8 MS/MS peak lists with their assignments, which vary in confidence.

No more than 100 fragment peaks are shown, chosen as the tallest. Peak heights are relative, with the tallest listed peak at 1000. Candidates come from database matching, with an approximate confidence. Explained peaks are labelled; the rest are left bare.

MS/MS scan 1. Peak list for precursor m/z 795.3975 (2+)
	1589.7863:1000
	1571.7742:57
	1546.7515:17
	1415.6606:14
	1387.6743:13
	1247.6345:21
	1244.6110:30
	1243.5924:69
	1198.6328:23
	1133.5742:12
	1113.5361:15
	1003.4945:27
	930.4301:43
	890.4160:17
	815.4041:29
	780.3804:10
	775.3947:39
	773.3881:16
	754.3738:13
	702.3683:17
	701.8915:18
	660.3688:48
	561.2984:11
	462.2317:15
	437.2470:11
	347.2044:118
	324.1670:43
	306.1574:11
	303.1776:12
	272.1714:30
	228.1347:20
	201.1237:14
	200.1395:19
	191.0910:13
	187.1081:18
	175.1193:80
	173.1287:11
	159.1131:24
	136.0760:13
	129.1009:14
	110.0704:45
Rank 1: not identified

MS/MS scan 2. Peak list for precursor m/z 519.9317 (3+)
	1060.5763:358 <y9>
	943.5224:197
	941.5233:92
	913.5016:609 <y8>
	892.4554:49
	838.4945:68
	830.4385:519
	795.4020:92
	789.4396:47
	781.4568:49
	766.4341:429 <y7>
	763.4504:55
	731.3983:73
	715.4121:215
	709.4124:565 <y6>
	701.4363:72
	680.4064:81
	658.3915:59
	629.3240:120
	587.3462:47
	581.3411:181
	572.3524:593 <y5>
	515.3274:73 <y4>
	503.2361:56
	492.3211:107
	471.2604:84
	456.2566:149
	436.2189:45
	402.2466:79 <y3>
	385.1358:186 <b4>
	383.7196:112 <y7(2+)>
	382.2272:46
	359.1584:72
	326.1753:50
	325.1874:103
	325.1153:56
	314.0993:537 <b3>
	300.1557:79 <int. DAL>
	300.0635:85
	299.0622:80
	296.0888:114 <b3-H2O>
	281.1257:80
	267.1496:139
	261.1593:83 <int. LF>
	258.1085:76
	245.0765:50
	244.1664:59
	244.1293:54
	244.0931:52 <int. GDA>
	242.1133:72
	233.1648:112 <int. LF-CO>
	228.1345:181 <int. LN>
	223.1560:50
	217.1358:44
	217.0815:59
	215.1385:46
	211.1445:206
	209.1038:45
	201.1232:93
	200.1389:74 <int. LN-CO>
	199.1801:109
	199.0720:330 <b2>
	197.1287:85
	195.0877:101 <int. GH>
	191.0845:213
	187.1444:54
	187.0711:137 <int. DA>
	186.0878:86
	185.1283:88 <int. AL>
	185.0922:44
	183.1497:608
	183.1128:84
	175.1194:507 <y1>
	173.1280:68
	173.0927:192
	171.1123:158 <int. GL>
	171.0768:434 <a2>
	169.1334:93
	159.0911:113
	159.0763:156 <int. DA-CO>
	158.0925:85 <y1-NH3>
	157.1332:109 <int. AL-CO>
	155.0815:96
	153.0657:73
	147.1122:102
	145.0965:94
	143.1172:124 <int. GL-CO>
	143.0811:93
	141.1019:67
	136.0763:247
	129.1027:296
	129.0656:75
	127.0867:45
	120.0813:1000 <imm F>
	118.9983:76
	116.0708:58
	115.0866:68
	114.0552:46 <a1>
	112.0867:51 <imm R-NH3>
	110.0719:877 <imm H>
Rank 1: (+26.02)-DGDALFFGHGLNIR - very likely
Modifications: an acetaldehyde adduct on the N-terminus
Calculated monoisotopic mass: 1556.7736 Da
Precursor mass error: -0.2 ppm
Bond coverage: 11 of 13

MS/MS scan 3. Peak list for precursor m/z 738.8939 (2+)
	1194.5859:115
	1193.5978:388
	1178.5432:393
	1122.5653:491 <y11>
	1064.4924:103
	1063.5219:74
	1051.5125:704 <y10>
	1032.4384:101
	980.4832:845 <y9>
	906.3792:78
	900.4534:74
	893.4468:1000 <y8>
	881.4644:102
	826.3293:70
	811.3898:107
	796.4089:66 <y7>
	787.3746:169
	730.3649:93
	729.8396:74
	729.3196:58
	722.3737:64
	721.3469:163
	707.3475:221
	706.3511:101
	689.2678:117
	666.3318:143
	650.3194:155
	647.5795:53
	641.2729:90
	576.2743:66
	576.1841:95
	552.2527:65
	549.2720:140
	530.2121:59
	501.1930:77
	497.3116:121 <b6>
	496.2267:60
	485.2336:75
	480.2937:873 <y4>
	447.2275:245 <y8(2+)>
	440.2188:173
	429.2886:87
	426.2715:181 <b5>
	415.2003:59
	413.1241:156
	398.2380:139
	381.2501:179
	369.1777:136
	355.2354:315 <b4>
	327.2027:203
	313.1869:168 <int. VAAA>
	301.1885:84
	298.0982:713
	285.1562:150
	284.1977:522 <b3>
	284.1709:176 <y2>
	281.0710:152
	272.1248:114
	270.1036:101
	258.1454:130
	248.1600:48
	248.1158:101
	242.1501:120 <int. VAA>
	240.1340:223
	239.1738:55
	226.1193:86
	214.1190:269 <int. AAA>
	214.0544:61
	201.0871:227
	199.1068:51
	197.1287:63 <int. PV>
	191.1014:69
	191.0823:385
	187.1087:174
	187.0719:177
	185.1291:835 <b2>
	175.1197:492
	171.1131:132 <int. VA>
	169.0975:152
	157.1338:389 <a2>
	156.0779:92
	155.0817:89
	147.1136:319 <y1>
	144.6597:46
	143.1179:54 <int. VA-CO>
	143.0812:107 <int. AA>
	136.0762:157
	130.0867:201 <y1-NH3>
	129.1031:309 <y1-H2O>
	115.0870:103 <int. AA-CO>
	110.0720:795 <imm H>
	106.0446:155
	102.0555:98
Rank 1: ALVAAASPNSDPVHK - near certain
Modifications: none
Calculated monoisotopic mass: 1475.7732 Da
Precursor mass error: +0.0 ppm
Bond coverage: 10 of 14

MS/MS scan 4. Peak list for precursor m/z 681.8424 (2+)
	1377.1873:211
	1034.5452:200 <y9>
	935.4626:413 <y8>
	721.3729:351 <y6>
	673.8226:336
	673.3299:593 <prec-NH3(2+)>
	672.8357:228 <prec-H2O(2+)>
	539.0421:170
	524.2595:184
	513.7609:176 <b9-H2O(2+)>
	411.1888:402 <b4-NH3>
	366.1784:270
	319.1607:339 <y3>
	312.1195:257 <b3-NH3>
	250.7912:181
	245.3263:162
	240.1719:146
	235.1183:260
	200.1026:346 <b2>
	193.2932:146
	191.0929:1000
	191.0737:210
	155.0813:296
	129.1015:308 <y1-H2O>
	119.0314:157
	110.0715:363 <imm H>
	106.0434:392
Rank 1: QAEVVDHHKGDK - very likely
Modifications: none
Calculated monoisotopic mass: 1361.6688 Da
Precursor mass error: +1.1 ppm
Bond coverage: 5 of 11

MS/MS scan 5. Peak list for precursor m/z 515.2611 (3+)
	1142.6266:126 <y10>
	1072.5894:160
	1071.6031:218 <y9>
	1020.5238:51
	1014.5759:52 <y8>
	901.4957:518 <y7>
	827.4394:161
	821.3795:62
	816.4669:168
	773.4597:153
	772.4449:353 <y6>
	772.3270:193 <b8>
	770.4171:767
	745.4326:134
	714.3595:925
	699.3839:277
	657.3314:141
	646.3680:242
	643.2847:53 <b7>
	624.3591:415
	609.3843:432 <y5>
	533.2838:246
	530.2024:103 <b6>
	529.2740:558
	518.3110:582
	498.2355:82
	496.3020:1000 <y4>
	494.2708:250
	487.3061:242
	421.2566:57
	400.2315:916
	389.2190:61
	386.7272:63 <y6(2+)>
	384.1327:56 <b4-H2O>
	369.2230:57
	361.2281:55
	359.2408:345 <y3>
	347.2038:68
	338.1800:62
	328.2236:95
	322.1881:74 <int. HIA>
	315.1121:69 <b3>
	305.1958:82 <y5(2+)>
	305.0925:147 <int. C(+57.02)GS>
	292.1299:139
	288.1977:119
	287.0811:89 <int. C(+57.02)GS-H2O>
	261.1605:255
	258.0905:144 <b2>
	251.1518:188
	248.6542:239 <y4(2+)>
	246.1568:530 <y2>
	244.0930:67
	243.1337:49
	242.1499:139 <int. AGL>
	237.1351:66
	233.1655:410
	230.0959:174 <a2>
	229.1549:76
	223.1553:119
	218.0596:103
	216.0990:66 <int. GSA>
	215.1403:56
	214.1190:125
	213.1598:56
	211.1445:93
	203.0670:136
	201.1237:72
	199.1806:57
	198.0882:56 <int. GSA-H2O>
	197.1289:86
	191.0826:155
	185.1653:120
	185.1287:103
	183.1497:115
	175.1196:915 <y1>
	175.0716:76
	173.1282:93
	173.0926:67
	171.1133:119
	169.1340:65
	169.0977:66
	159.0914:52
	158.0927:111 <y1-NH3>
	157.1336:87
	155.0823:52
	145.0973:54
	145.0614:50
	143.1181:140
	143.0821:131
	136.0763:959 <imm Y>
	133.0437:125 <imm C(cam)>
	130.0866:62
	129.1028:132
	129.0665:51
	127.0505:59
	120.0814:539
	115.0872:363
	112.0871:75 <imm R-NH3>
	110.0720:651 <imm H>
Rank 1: PC(+57.02)GSAGLEYLHIAR - near certain
Modifications: carbamidomethylation on C2
Calculated monoisotopic mass: 1542.7613 Da
Precursor mass error: +0.1 ppm
Bond coverage: 12 of 13

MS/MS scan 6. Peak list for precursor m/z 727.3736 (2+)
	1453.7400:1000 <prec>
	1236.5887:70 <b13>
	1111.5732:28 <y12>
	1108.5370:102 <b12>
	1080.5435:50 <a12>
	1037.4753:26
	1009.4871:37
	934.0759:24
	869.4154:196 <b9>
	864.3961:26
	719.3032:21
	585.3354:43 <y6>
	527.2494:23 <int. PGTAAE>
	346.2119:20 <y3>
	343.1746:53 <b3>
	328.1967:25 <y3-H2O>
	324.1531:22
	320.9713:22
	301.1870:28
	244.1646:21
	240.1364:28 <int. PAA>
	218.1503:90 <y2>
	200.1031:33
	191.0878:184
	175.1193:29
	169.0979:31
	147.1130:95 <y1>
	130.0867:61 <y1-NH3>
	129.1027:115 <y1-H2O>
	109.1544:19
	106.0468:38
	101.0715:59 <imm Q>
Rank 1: ADRPGTAAEPAAQAK - very likely
Modifications: none
Calculated monoisotopic mass: 1452.7321 Da
Precursor mass error: +0.4 ppm
Bond coverage: 5 of 14

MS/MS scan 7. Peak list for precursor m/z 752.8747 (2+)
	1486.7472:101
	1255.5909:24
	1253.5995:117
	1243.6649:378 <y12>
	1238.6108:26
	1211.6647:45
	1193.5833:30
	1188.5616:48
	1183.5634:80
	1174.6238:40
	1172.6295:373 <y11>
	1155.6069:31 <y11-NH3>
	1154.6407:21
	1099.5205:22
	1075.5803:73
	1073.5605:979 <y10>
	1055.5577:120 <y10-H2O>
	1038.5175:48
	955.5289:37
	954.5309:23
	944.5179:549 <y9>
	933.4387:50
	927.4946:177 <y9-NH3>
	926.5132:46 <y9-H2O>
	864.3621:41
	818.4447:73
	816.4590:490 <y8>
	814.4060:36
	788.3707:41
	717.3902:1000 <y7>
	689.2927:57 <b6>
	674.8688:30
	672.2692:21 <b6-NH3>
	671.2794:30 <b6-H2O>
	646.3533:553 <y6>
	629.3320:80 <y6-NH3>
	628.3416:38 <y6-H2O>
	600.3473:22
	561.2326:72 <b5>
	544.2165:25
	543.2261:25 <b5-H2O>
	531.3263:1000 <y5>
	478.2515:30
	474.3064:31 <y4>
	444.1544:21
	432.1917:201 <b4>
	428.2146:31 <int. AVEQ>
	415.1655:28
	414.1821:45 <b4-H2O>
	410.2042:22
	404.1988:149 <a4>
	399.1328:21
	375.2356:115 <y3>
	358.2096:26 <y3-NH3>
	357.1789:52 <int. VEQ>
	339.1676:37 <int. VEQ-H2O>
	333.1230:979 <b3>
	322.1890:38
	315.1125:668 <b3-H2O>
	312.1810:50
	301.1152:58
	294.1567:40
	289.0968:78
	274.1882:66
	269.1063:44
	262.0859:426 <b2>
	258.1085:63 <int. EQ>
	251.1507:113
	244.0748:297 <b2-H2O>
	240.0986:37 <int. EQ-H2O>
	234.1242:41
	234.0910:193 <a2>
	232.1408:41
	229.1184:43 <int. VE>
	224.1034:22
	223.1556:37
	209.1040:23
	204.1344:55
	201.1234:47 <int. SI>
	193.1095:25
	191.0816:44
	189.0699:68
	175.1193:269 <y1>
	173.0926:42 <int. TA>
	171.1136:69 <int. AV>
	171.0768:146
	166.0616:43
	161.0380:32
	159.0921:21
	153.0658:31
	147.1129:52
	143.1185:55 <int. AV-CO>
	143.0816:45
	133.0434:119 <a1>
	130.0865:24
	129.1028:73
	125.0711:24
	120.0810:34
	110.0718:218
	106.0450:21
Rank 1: C(+57.02)TAVEQVAN(+0.98)GVSIR - near certain
Modifications: carbamidomethylation on C1 and deamidation on N9
Calculated monoisotopic mass: 1503.7351 Da
Precursor mass error: -0.2 ppm
Bond coverage: 11 of 13

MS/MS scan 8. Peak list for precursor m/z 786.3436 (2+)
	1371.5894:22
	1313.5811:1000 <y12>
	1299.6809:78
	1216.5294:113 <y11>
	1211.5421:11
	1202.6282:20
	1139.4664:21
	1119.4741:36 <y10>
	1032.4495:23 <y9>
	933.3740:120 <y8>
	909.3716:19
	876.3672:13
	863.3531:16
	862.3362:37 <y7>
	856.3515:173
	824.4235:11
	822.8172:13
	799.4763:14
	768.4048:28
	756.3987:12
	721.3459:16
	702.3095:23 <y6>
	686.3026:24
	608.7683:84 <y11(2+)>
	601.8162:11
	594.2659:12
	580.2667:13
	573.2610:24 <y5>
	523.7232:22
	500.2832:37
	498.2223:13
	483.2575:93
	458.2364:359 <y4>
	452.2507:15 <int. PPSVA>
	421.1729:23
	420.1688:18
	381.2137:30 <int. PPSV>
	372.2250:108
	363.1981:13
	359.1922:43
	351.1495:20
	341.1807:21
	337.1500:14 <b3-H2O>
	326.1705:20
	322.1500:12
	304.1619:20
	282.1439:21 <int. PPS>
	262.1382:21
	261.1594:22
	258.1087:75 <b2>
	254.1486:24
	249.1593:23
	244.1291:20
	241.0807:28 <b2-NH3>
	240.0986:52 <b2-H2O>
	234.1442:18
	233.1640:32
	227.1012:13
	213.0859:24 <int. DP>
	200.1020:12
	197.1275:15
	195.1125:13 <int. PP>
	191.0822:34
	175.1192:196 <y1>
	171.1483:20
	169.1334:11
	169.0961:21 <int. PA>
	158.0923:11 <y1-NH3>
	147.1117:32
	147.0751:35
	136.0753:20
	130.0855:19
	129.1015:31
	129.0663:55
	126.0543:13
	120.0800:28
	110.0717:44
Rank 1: EQPPSVAC(+57.02)EDPADR via the M+1 peak - near certain
Modifications: carbamidomethylation on C8
Calculated monoisotopic mass: 1569.6729 Da
Bond coverage: 10 of 13

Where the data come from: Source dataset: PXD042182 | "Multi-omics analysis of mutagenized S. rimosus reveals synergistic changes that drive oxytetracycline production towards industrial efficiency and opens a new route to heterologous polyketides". The sample was obtained from Streptomyces rimosus subsp. rimosus. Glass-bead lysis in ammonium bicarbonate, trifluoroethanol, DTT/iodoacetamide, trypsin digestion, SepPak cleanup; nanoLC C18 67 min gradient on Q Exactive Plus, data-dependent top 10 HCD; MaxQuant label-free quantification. The sample was digested using trypsin. The peak lists were processed by MaxQuant, which moves fragments of known charge to their 1+ m/z.